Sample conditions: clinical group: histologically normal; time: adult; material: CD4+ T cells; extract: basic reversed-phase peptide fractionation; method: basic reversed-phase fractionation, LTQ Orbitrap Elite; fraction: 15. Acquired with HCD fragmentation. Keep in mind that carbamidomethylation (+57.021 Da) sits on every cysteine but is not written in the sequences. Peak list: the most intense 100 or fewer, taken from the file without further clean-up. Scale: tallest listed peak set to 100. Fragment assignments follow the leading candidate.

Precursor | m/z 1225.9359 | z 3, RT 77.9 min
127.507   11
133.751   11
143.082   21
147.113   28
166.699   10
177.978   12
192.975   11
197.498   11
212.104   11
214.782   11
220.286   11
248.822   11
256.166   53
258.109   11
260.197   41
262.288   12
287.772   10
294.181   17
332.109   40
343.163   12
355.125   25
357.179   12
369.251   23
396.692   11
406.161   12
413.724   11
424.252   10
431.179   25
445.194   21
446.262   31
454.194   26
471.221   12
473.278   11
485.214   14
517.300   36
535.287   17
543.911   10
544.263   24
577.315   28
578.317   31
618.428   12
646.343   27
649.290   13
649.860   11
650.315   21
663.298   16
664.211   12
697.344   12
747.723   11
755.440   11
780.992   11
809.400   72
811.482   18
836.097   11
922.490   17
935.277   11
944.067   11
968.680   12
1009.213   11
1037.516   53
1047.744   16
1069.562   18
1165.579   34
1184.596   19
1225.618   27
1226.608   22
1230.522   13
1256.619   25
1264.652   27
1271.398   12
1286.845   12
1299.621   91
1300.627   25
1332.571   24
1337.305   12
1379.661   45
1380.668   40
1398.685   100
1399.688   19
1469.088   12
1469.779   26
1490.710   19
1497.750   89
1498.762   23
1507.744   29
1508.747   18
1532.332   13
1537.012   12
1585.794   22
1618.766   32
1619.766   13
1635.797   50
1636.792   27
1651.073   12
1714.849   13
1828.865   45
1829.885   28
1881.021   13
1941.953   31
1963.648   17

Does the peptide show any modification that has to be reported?
Yes. To report: carbamylation on the N-terminus.

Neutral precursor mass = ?
3674.786 Da = 3 × (m/z − 1.00728).

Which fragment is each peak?
b12: 1398.685
b11: 1299.621
b13: 1497.750
y7: 809.400
y9: 1037.516
b2: 256.166
y14: 1635.797
b16: 1828.865
y12: 1379.661
y2: 260.197
y12 13C: 1380.668
internal-SED: 332.109
y5: 517.300
y10: 1165.579
y14-NH3: 1618.766
y4: 446.262
b17: 1941.953
y13: 1507.744
y1: 147.113
y11: 1264.652
y14 13C: 1636.792
y6: 646.343
internal-VSED: 431.179
b11 13C: 1300.627
b13 13C: 1498.762
b3: 369.251
b1: 143.082
b11^2: 650.315
internal-SEDL: 445.194
b12 13C: 1399.688
y13-NH3: 1490.710
b10: 1184.596
y13 13C: 1508.747
b9: 1069.562
b7: 811.482
y8: 922.490
b9^2: 535.287
y14-NH3 13C: 1619.766
internal-QDL: 357.179
internal-VQQD: 471.221
internal-QDV: 343.163
internal-EAG: 258.109
y7-NH3^2: 396.692

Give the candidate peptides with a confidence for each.
(+43.01)-VLLQGTREEDDVVSEDLVQQDVQDLYEAGELK
Certainty: very high
Lower-ranked matches: none in contention

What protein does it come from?
Annexin A6 (ANXA6, P08133), residues 160 to 191.

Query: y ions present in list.
y1, y2, y4, y5, y6, y7, y8, y9, y10, y11, y12, y13 and y14.

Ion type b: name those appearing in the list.
b1, b2, b3, b7, b9, b10, b11, b12, b13, b16 and b17.